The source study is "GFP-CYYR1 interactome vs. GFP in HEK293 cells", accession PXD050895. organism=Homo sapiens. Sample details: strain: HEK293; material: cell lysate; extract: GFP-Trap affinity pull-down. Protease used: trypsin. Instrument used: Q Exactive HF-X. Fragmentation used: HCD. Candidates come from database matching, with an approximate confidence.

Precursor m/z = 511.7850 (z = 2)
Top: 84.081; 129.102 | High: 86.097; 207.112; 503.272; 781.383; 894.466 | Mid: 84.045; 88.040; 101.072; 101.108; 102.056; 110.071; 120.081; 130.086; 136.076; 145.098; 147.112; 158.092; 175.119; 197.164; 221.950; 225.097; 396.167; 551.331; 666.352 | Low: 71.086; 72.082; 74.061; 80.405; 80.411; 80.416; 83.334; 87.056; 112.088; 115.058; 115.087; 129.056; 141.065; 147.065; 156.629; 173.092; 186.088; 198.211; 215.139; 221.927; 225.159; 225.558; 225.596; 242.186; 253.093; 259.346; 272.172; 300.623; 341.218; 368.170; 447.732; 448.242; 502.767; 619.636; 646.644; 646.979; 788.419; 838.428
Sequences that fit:
1. KLDDTKFR, probability 99%
Modifications: none; Molecular formula: C45H75N13O14; Calculated mass: 1021.5556 Da; Precursor error: -0.2 ppm; Matched intensity: 42%; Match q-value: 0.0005; Protein match: Serine/arginine-rich splicing factor 9 (SRSF9, Q13242); Residues: 164-171; Organism: Homo sapiens; Residues whose order the peaks leave open: T5-F7
Peak assignments:
175.12 y1
551.33 y4
666.35 y5
781.38 y6
894.47 y7
447.73 y7++
242.19 b2
158.09 y1-NH3
225.16 b2-NH3
101.11 a1
503.27 precursor-NH3++
74.06 immonium T
84.08 immonium K-NH3
86.10 immonium L/I
88.04 immonium D
112.09 immonium R-NH3
120.08 immonium F